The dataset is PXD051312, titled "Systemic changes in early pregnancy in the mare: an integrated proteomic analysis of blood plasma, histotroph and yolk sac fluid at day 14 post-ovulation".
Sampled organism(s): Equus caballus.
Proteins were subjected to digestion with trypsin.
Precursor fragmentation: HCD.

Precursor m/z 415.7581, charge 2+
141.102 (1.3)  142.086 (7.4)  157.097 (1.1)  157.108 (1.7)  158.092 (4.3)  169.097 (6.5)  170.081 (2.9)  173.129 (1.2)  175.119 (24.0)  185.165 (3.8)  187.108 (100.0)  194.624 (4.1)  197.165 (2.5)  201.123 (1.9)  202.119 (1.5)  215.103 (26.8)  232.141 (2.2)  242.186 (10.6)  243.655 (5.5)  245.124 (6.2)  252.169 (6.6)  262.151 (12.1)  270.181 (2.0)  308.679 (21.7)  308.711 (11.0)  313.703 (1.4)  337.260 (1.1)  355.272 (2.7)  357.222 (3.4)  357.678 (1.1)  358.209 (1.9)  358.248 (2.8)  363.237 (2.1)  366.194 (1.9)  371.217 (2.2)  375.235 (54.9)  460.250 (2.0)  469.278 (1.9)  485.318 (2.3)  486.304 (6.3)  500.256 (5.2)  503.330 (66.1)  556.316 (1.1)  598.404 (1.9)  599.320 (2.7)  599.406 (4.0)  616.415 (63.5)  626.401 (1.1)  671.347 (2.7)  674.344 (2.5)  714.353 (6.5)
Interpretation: DVLKISR, 99%
Modified residues: none | Chemical formula: C36H67N11O11 | Monoisotopic mass: 829.5022 Da | Precursor mass error: -0.6 ppm | Matched intensity: 81% | Bonds covered: 6 of 6 | Protein: Immunoglobulin heavy constant mu (IGHM, H9GZQ9) | Protein positions: 256-262 | Species: Equus caballus | Residues whose order the peaks leave open: none
Identified fragments:
m/z 187.108: a_2
m/z 503.330: y_4
m/z 616.415: y_5
m/z 375.235: y_3
m/z 215.103: b_2
m/z 175.119: y_1
m/z 262.151: y_2
m/z 308.711: y_5(2+)
m/z 242.186: int. LK
m/z 252.169: y_4(2+)
m/z 486.304: y_4-17
m/z 245.124: y_2-17
m/z 243.655: y_4-17(2+)
m/z 158.092: y_1-17
m/z 357.222: y_3-18
m/z 358.248: y_6(2+)
m/z 355.272: int. LKI
m/z 485.318: y_4-18
m/z 598.404: y_5-18
m/z 201.123: int. IS
m/z 358.209: y_3-17
m/z 157.108: y_1-18
m/z 173.129: int. IS-28